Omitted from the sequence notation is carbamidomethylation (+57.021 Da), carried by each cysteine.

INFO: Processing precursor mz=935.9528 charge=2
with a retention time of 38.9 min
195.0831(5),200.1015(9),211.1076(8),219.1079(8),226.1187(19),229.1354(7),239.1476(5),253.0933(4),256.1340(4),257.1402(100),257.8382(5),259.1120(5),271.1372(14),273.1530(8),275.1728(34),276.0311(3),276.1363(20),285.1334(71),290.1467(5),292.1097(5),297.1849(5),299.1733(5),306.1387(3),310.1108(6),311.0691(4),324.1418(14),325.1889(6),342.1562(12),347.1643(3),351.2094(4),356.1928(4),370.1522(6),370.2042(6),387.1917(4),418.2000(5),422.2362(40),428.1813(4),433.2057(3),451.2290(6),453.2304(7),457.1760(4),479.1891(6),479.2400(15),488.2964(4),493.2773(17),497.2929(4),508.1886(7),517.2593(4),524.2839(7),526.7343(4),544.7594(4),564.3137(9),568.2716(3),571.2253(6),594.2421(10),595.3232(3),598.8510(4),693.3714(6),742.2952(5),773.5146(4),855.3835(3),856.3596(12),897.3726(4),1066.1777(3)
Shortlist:
#1 HFGHDFNPQVQAAFQK: 45%
Peak identities:
200.1015: internal-QA
226.1187: internal-PQ
253.0933: internal-HD
257.1402: a2+
275.1728: y2+
276.1363: internal-FQ
285.1334: b2+
299.1733: internal-VQA
324.1418: b3-H2O+
325.1889: internal-PQV
342.1562: b3+
356.1928: internal-QVQ
422.2362: y3+
493.2773: y4+
524.2839: internal-PQVQA
564.3137: y5+
594.2421: b5+
595.3232: internal-PQVQAA

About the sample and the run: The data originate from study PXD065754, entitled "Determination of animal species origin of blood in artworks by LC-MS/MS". Recorded for this sample: extract: tryptic peptide digest. Proteolysis: trypsin. Acquired on timsTOF HT.